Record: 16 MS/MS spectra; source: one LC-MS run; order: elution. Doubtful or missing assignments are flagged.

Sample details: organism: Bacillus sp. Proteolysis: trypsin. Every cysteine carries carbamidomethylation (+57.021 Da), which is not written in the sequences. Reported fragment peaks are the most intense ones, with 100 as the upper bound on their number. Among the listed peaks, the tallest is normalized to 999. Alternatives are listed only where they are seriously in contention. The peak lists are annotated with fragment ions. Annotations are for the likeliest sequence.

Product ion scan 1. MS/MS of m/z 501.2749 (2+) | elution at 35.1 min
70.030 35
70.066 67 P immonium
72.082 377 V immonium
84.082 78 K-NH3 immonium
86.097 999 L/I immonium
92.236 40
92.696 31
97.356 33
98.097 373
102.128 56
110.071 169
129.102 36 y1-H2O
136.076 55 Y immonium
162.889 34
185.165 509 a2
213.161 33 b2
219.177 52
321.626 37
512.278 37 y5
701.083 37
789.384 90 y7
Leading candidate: LVNYPPNGK
Reliability: favoured, 80%

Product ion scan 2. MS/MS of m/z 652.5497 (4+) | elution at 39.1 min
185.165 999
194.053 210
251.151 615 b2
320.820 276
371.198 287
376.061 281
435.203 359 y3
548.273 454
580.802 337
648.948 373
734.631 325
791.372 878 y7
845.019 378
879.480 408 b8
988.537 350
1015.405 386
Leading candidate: IHHHGLLAM(ox)TDCSTPEDGLACQK
Reliability: uncertain, 60%

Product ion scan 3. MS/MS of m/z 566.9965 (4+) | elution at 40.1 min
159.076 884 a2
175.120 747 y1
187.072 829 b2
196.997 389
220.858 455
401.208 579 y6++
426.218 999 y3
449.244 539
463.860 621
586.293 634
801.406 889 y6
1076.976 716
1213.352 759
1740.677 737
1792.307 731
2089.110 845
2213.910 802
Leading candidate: DAASVHGESGM(ox)AGYDFVEHNR
Reliability: uncertain, 60%

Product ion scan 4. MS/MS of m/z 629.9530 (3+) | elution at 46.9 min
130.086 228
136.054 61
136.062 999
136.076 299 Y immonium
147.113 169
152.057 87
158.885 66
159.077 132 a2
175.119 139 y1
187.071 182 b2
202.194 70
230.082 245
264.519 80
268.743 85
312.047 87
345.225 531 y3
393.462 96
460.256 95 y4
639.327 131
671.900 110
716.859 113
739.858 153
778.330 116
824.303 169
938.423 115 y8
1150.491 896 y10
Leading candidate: DAIYM(ox)KPDFSDEDGIR
Reliability: probable, 90%

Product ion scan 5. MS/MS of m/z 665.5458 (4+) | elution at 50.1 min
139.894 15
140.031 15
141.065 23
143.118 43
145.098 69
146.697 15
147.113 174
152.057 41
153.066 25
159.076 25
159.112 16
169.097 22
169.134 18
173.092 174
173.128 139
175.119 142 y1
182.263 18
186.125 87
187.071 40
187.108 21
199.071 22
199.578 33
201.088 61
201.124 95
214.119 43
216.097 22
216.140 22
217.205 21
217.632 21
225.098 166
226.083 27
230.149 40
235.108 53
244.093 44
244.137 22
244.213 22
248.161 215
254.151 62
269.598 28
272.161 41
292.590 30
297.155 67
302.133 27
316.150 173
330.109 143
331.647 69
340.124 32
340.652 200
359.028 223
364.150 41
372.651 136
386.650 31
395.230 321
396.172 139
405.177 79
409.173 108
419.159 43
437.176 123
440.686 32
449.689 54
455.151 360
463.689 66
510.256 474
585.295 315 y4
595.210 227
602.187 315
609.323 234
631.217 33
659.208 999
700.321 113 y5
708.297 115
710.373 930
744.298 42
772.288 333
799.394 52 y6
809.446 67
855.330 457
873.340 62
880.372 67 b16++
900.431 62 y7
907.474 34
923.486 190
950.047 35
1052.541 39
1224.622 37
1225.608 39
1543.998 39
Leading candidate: VFSHYDSMTVGEMSSTTVDHCIR
Reliability: uncertain, 60%

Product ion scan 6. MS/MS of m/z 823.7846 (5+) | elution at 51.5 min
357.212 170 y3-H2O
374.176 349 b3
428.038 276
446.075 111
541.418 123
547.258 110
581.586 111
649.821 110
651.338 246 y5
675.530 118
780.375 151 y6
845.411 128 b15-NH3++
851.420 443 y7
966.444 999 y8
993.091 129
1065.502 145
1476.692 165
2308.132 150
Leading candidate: LMEIAQQQHAQQQTAGADASANNAKDDDVVDAEFEEVK
Reliability: uncertain, 60%

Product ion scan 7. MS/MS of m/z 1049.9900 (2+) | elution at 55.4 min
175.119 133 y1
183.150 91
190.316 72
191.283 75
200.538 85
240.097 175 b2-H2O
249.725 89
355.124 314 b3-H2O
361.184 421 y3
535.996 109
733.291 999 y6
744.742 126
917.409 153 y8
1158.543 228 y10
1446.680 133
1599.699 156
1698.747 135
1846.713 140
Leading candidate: EQDAPITADQLLAPCDGER
Reliability: probable, 90%

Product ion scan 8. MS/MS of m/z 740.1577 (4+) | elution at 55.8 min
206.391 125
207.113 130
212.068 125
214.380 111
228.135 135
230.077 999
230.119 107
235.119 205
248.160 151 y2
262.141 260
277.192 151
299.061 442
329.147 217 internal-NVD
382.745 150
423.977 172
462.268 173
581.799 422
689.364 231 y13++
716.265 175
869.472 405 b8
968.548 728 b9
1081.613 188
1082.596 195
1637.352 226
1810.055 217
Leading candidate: KLVEANVDVIVIDTAHGHSQGVLNTVTK
Reliability: uncertain, 60%

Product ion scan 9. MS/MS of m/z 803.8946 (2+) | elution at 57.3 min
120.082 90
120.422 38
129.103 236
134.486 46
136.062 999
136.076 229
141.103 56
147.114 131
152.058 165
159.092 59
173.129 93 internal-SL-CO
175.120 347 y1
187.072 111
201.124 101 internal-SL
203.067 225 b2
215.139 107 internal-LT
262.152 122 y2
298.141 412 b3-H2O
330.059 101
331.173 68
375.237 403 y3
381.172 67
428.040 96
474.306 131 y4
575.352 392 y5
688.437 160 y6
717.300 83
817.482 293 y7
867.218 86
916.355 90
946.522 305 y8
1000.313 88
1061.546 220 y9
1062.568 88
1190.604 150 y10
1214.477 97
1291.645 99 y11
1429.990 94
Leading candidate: DSLTEDEELTVLSR
Reliability: secure, 99%

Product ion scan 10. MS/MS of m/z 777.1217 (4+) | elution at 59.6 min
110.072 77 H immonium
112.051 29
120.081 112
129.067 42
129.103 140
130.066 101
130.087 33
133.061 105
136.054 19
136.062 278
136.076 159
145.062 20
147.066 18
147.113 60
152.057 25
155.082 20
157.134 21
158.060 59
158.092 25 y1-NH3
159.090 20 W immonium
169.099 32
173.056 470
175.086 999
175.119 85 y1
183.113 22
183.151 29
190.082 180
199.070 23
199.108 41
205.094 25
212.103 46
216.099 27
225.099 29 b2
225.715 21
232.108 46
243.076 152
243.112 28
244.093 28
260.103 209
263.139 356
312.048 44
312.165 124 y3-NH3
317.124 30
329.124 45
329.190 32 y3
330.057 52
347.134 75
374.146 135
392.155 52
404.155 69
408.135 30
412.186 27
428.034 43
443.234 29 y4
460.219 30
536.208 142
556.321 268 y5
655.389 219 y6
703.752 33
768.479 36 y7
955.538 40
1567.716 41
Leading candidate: SHWSEQQQNNDNGSPTLEVDALVLNPGR
Reliability: probable, 90%

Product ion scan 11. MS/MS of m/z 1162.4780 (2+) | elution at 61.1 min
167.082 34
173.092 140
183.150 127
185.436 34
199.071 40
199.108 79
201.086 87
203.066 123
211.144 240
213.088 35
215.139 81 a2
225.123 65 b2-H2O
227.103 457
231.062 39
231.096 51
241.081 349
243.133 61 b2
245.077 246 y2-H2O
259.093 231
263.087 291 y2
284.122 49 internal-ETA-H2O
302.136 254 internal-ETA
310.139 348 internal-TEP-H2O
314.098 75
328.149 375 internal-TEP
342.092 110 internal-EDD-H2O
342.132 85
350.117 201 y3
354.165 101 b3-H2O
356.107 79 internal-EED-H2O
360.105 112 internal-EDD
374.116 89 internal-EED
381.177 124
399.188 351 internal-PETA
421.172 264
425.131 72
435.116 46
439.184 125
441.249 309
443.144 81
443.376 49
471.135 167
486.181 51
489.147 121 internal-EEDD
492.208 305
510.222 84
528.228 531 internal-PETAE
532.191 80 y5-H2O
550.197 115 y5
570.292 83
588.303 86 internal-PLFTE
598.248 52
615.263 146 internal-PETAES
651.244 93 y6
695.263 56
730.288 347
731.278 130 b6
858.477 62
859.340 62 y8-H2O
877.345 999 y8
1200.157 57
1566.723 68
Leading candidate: ELEEDDEPLFTEPETAESDE
Reliability: probable, 90%

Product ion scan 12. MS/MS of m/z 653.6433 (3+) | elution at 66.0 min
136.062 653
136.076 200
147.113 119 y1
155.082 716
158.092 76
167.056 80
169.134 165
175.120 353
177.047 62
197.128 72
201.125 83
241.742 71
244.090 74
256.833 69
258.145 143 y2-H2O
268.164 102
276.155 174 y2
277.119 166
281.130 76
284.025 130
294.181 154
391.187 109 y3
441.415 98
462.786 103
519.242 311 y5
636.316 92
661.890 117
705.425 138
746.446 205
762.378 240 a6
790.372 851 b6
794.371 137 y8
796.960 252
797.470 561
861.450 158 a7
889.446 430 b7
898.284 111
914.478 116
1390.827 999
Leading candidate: ERDELFVFEGFAGADEK
Reliability: probable, 90%

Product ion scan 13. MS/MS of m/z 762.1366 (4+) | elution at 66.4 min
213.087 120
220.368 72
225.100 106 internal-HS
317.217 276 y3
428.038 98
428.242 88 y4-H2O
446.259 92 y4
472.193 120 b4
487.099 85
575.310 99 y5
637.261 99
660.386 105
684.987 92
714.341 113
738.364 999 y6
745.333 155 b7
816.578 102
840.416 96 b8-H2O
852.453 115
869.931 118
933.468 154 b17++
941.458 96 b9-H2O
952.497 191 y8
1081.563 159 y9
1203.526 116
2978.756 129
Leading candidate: GNYHSVSITINATHIEQVETLYEELGK
Reliability: probable, 90%

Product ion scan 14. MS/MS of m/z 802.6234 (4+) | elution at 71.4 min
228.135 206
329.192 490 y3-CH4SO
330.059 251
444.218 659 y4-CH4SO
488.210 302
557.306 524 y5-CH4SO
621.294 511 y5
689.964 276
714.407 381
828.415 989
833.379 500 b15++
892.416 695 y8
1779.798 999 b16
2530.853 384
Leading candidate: DGTINVDHGYVHEIDNFEFIDGVIDAM(ox)R
Reliability: uncertain, 60%

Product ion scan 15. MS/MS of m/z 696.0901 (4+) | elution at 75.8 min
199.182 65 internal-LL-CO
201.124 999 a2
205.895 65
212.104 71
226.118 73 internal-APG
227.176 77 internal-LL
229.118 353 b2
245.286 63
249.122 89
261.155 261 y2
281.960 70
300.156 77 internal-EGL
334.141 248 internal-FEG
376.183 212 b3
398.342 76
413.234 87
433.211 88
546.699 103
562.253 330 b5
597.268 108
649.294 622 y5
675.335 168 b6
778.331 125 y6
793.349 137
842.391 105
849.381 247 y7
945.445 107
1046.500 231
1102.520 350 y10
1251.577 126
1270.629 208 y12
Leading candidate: DLFEGLLVSDLDGHPAPGVAESWDNK
Reliability: probable, 90%

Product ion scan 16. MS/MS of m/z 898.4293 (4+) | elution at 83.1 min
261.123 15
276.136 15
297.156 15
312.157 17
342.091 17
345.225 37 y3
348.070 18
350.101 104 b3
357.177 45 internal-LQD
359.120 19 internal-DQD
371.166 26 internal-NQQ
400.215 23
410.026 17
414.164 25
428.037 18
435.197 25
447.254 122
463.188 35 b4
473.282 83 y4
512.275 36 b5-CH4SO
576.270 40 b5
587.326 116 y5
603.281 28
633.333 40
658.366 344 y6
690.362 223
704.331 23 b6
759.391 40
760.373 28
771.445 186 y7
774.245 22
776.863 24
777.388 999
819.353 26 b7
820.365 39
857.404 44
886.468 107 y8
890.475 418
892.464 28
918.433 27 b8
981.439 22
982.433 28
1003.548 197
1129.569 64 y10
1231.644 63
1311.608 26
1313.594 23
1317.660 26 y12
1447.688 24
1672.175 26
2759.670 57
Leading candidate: M(ox)SDLLQDVNQQLDQTANTLESTDQDIANQIRG
Reliability: probable, 90%